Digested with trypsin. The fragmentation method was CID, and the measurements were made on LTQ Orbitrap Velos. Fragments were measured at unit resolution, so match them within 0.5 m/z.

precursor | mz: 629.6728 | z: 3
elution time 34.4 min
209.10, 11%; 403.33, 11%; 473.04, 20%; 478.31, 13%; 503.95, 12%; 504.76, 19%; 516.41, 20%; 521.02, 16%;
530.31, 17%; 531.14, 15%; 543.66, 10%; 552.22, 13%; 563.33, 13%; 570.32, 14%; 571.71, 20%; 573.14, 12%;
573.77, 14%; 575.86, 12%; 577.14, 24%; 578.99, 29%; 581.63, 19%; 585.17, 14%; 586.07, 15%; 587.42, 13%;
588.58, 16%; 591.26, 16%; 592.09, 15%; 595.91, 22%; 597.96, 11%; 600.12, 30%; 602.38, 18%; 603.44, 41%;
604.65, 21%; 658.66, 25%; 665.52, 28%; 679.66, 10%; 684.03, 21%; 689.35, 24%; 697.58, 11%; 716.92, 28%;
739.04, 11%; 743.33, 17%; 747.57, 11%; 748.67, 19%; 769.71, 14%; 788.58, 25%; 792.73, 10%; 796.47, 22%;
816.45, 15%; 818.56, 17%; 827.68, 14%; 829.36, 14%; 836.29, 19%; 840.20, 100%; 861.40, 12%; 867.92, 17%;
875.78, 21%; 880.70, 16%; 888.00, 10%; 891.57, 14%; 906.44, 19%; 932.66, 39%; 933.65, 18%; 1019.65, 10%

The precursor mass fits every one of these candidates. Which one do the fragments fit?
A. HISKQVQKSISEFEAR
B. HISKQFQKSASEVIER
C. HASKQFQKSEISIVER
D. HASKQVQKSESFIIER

HASKQFQKSEISIVER, labeled C. Ion matches (b and y): 3 for A, 6 for B, 16 for C and 8 for D.

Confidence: 99%
Ions assigned:
  403.33 y_3
  516.41 y_4
  603.44 y_5
  932.66 y_8
  796.47 y_13^2
  840.20 y_14^2
  875.78 y_15^2
  209.10 b_2
  478.31 b_8^2
  743.33 b_13^2
  792.73 b_14^2
  933.65 y_8 13C